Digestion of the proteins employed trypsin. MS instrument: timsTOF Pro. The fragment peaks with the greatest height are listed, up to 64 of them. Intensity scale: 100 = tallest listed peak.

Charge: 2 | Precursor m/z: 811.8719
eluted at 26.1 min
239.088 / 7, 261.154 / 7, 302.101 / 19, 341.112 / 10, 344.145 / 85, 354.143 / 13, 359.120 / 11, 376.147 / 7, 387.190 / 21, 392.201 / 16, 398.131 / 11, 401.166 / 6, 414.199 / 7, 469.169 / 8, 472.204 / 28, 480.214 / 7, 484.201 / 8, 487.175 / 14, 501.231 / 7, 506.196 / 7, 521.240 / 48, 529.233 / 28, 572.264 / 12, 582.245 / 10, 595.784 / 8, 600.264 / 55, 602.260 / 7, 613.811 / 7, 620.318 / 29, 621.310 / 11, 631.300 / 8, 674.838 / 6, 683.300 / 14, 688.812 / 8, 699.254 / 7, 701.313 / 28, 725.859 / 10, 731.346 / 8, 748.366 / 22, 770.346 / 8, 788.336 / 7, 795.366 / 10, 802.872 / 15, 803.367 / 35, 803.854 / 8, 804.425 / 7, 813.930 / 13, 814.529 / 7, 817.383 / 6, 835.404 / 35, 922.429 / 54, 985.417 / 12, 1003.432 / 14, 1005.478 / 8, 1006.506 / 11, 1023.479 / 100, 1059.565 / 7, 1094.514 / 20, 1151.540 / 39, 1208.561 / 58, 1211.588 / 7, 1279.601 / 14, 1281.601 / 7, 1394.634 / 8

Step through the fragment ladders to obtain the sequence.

Precursor record: m/z 811.8719 | charge 2+ | neutral mass 1621.729 Da.

From the C-terminus, the y series, with water plus one proton (19.018) as its origin:
y2 261.154: +242.136 = tentatively E + L/I, or K + N, order unknown
y3 392.201: +131.047 = M
y4 521.240: +129.039 = E
y5 620.318: +99.078 = V
y6 748.366: +128.048 = Q
y7 835.404: +87.038 = S
y8 922.429: +87.025 = S
y9 1023.479: +101.050 = T
y10 1094.514: +71.035 = A
y11 1151.540: +57.026 = G
y12 1208.561: +57.021 = G
y13 1279.601: +71.040 = A
y14 1394.634: +115.033 = D
Taking the last y ion from MH+ leaves 228.10 = tentatively D + L/I, or E + V, or M + P, or N + N, order unknown

b series (read from the N-terminus; start 1.007, a proton):
b? 344.145: +343.138 = a gap, left open
b? 472.204: +128.059 = tentatively Q, or A + G, order unknown
b? 529.233: +57.029 = G
b? 600.264: +71.031 = A
b? 701.313: +101.049 = T
b? 788.336: +87.023 = S
b? 1003.432: +215.096 = tentatively N + T, or Q + S, order unknown

Combined: (228.10 Da)DAGGATSSQVEM(242.136 Da). These steps give only the mass of each gap.

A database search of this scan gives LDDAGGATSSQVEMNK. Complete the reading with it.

Gap 228.10 -> LD (228.111)
Gap 242.136 -> NK (242.138)
The whole peptide comes to 1621.725 Da, against 1621.729 measured.

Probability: 0.99
Assigned peaks:
ion	m/z
y2	261.15
y3	392.20
y4	521.24
y5	620.32
y6	748.37
y7	835.40
y8	922.43
y9	1023.48
y10	1094.51
y11	1151.54
y12	1208.56
y13	1279.60
y14	1394.63
b3	344.15
b5	472.20
b6	529.23
b7	600.26
b8	701.31
b9	788.34
b11	1003.43
y6-NH3	731.35
y7-H2O	817.38
y9-H2O	1005.48
y12-H2O^2	595.78
y13-H2O^2	631.30
y14-H2O^2	688.81
b7-H2O	582.25
b8-H2O	683.30
b9-H2O	770.35
b11-H2O	985.42
a6	501.23
a7	572.26
parent-H2O^2	802.87
parent-NH3^2	803.37
internal-DDA	302.10
internal-DDAG	359.12